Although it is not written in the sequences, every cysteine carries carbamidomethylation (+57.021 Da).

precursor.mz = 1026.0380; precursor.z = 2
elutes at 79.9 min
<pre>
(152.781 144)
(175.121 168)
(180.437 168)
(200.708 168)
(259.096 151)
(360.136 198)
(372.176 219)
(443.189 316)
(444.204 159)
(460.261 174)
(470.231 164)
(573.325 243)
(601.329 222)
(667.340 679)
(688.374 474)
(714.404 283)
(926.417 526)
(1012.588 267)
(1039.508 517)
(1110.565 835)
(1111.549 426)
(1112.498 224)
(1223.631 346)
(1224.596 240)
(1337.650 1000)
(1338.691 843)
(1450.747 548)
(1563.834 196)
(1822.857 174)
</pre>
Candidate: KTEELINLALSGDTEVYR
Match confidence: strong
Elemental formula: C89H147N23O32 | Calculated monoisotopic mass: 2050.0582 Da | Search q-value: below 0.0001 | Taxon: Streptococcus pneumoniae | Measured neutral mass: 2050.061 Da | Order not shown by the fragments: K1-E4, L8-A9, S11-D13, T14-Y17
Identified fragments: y1 at 175.12; y5 at 667.34; y8 at 926.42; y9 at 1039.51; y11 at 1223.63; y12 at 1337.65; y13 at 1450.75; y14 at 1563.83; b5 at 601.33; b6 at 714.40; b4-H2O at 470.23; a5 at 573.33; internal EEL at 372.18

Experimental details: Derived from Streptococcus pneumoniae TIGR4. The sample: strain: TIGR4; material: purified 70S ribosome; extract: in-gel trypsin digest, three gel slices. enzyme=trypsin. Mass spectrometer: Q Exactive HF.